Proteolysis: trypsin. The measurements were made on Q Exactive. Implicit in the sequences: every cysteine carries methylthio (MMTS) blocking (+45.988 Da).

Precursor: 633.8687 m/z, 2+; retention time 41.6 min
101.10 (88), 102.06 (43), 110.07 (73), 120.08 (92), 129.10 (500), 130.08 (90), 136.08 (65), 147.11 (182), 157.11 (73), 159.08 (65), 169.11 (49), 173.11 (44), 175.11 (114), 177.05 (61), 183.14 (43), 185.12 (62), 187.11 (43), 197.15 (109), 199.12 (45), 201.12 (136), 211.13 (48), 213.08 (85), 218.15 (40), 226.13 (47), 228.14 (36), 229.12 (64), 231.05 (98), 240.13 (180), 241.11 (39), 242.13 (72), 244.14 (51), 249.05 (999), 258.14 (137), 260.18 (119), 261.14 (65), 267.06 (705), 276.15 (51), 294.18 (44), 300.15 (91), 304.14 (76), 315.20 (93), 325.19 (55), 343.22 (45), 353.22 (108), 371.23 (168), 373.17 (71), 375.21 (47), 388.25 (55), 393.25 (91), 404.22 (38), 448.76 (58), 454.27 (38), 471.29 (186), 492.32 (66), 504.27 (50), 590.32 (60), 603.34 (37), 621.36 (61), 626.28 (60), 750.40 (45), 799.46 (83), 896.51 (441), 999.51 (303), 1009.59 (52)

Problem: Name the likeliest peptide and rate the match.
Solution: KEIPPVVVEEK
Certainty: confident, 99%
Alternatives: n/a

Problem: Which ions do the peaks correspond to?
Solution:
102.06  imm(E)
129.10  y1-H2O+
147.11  y1+
240.13  b2-H2O+
258.14  b2+
276.15  y2+
294.18  internal PPV
353.22  b3-H2O+
371.23  b3+
393.25  internal PPVV
448.76  y8++
492.32  internal PPVVV
504.27  y4+
603.34  y5+
621.36  internal PPVVVE
799.46  y7+
896.51  y8+
1009.59  y9+

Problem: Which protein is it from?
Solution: Patellin-3 (KY290_007824, A0ABQ7W8K1), residues 191 to 201.